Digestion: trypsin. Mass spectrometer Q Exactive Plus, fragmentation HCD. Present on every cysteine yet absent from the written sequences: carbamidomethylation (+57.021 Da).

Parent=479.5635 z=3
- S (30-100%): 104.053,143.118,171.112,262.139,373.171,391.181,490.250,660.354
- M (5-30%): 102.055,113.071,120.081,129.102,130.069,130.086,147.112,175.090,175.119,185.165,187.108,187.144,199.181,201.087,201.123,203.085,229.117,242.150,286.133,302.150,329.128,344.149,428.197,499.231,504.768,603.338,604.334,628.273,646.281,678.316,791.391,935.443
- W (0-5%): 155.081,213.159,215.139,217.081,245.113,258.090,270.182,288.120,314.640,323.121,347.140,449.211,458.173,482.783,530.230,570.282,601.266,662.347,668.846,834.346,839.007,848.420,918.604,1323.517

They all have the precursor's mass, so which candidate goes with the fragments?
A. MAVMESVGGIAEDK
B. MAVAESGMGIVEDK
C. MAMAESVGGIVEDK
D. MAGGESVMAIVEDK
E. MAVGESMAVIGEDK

(B)
The counts of b and y ions that match are 5 for A, 13 for B, 8 for C, 7 for D and 6 for E.

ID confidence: 99%
Annotated peaks: Imm-E = 102.055, Imm-M = 104.053, y1-18 = 129.102, y1-17 = 130.086, internal-AV-28 = 143.118, y1 = 147.112, internal-AV = 171.112, a2 = 175.090, internal-IV-28 = 185.165, internal-AE = 201.087, internal-VE-28 = 201.123, b2 = 203.085, internal-IV = 213.159, internal-ES = 217.081, internal-VE = 229.117, internal-AVA = 242.150, y2-17 = 245.113, y2 = 262.139, internal-GIV = 270.182, internal-AES = 288.120, b3 = 302.150, y3-18 = 373.171, y3 = 391.181, y4 = 490.250, y5 = 603.338, b7-18 = 628.273, b7 = 646.281, y6 = 660.354, y7 = 791.391, b9 = 834.346, y8 = 848.420, y9 = 935.443